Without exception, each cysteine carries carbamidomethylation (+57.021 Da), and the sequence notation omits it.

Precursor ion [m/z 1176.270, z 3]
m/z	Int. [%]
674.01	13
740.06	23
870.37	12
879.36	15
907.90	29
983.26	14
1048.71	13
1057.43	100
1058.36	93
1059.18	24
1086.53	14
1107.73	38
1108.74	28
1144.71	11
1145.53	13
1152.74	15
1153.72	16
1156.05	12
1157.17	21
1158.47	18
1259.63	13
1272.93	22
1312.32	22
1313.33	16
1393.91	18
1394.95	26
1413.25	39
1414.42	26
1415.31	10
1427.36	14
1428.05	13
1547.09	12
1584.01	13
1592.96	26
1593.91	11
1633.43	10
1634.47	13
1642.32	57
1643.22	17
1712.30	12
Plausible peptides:
#1 KIEMTAPVITEVTPSDGPLCQSSFVVSFYVPK 0.90
Modifications: only the fixed ones
Chemical formula: C160H252N36O49S2
Matched intensity: 50%
Backbone bonds with an ion: 12 of 31
Order not fixed by the main ion series: K1-A6, P7-V8, T10-E11, P14-D16, P18-Q21, S22-V26, S27-Y29, P31-K32
Interpreted peaks:
m/z 1057.43: y19++
m/z 1642.32: b30++
m/z 1107.73: y20++
m/z 907.90: y16++
m/z 1592.96: b29++
m/z 740.06: y6
m/z 1312.32: b12
m/z 1272.93: y23++
m/z 1157.17: y21++
m/z 1393.91: b26++
m/z 1313.33: b12 13C
m/z 879.36: y15++
m/z 1427.36: y26++
m/z 983.26: b9
m/z 1259.63: y11
m/z 674.01: b6
m/z 870.37: b8

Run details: Enzymatic digestion was performed using trypsin. Spectra were acquired by CID fragmentation. Fragment tolerance: 0.5 m/z.